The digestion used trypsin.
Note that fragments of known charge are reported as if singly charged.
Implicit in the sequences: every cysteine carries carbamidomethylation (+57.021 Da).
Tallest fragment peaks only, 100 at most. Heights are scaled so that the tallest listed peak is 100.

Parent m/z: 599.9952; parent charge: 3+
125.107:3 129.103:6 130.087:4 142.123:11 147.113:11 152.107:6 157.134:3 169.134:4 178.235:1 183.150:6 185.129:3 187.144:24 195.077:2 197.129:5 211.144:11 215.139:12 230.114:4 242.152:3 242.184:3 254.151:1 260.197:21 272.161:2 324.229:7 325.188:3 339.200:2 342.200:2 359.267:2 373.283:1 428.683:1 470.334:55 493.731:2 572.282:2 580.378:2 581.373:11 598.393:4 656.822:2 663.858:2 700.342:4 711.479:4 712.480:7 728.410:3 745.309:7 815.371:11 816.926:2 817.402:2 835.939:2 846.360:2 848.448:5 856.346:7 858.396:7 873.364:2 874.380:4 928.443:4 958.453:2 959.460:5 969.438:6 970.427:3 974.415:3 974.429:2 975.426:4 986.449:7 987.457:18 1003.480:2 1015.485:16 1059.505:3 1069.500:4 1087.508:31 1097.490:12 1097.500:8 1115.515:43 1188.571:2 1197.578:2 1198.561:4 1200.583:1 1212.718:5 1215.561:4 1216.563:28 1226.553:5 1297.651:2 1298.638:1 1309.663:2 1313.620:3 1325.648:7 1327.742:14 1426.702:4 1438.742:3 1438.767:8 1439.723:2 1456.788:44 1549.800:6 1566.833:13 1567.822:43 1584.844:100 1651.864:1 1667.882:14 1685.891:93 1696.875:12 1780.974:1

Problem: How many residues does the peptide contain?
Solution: 15 amino acid residues.

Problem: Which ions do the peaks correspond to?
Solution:
147.113  y1 +K
260.197  y2 +L
373.283  y3 +L
187.144  y3(2+)
470.334  y4 +P
598.393  y5 +Q
711.479  y6 +L
215.139  b2 +LT
858.396  b7
1087.508  b9 +TQ
1200.583  b10 +L
1651.864  b14
129.103  y1-H2O
130.087  y1-NH3
242.184  y2-H2O
1438.742  y12-NH3
197.129  b2-H2O
325.188  b3-H2O
1069.500  b9-H2O
1059.505  a9
324.229  internal-PLL
339.200  internal-LQP

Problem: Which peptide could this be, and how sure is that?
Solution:
  LTQEDRDTQLQPLLK (confidence 98%)

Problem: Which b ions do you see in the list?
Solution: b2, b7, b9, b10 and b14.

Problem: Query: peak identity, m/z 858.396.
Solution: That's b7 at m/z 858.396, in other words the first 7 residues (LTQEDRD), charge 1+.

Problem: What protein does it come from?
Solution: 4a-hydroxytetrahydrobiopterin dehydratase (LOC113506732, A0A7E5WXZ9, Trichoplusia ni), residues 52 to 66.

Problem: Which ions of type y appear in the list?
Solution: y1, y2, y3, y4, y5 and y6.